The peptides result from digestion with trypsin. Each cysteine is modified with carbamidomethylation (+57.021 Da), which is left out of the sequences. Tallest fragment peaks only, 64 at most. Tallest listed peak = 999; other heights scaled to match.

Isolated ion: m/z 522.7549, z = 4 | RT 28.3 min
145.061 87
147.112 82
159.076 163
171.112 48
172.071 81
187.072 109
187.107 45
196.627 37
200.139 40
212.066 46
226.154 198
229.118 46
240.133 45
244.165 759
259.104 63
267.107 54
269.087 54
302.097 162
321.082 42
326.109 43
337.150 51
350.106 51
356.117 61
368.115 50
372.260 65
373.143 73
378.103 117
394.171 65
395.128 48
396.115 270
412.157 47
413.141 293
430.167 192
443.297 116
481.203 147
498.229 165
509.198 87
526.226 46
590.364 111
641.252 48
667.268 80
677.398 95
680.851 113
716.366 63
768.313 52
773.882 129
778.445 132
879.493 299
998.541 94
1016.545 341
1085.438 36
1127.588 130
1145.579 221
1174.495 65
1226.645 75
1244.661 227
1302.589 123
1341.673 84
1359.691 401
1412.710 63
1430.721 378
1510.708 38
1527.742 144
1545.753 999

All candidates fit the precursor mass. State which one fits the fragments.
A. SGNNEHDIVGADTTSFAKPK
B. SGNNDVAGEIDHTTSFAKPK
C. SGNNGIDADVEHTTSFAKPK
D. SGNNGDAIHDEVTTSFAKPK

C, SGNNGIDADVEHTTSFAKPK. The number of matched b and y ions is 11 for A, 14 for B, 17 for C and 13 for D.

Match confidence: 0.99
Fragment matches:
- 147.112: y(1)+
- 244.165: y(2)+
- 372.260: y(3)+
- 443.297: y(4)+
- 590.364: y(5)+
- 677.398: y(6)+
- 778.445: y(7)+
- 879.493: y(8)+
- 1016.545: y(9)+
- 1244.661: y(11)+
- 1359.691: y(12)+
- 1430.721: y(13)+
- 1545.753: y(14)+
- 145.061: b(2)+
- 259.104: b(3)+
- 373.143: b(4)+
- 430.167: b(5)+
- 226.154: y(2)-H2O+
- 998.541: y(9)-H2O+
- 1127.588: y(10)-H2O+
- 1226.645: y(11)-H2O+
- 1341.673: y(12)-H2O+
- 1412.710: y(13)-H2O+
- 1527.742: y(14)-H2O+
- 356.117: b(4)-NH3+
- 412.157: b(5)-H2O+
- 413.141: b(5)-NH3+
- 526.226: b(6)-NH3+
- 641.252: b(7)-NH3+
- 159.076: int(DA-CO)
- 171.112: int(GI)
- 172.071: int(GN)
- 187.072: int(DA)
- 200.139: int(AK)
- 229.118: int(ID)
- 267.107: int(EH)
- 302.097: int(DAD)
- 481.203: int(DVEH)